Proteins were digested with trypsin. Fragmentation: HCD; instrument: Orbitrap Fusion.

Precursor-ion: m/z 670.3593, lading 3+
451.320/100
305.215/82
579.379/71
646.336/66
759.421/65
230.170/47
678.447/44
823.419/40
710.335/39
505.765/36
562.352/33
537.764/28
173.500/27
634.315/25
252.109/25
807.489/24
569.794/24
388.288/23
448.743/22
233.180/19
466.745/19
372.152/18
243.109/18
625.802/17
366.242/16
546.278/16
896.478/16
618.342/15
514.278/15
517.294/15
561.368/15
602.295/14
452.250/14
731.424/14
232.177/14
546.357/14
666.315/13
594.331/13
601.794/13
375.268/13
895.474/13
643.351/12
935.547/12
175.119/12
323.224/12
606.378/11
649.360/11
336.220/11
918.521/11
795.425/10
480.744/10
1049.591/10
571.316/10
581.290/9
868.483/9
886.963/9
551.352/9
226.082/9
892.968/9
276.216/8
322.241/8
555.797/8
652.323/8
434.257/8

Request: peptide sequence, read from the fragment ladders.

The precursor is at m/z 670.3593, its charge is 3+, and its neutral mass is 2008.056 Da.

y ladder, starting at 19.018 for water plus a proton, read from the C-terminus:
y1 451.320: +432.302 = K(+304.21)
y2 579.379: +128.059 = Q
y3 678.447: +99.068 = V
y4 807.489: +129.042 = E
y5 935.547: +128.058 = Q
y6 1049.591: +114.044 = N
Beyond the last y ion, up to the whole peptide (MH+): 959.47 = residues left unassigned

In the b series, reading runs from the N-terminus and begins at a proton (1.007):
b1 452.250: +451.243 = M(+15.99) with the terminal +304.21
b2 581.290: +129.040 = E
b3 710.335: +129.045 = E
b4 823.419: +113.084 = L/I

Given the precursor mass, the b ion at 823.419 and the y ion at 1049.591 break bonds that are 137.06 apart: H

So the match is [TMTpro]-M[Oxidation]EELHNQEVQK[TMTpro], and its mass works out to 2008.054 Da. The mass differences alone cannot distinguish L from I.

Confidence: very high
What each peak is: 451.320 (y1) | 305.215 (intact tag) | 579.379 (y2) | 646.336 (b3-CH4SO) | 759.421 (b4-CH4SO) | 678.447 (y3) | 823.419 (b4) | 710.335 (b3) | 562.352 (y2-NH3) | 537.764 (b6 2+) | 807.489 (y4) | 372.152 (int NQE) | 896.478 (b5-CH4SO) | 517.294 (b2-CH4SO) | 561.368 (y2-H2O) | 602.295 (b7 2+ isotope) | 452.250 (b1) | 666.315 (b8 2+) | 601.794 (b7 2+) | 935.547 (y5) | 918.521 (y5-NH3) | 795.425 (a4) | 480.744 (b5 2+) | 1049.591 (y6) | 581.290 (b2)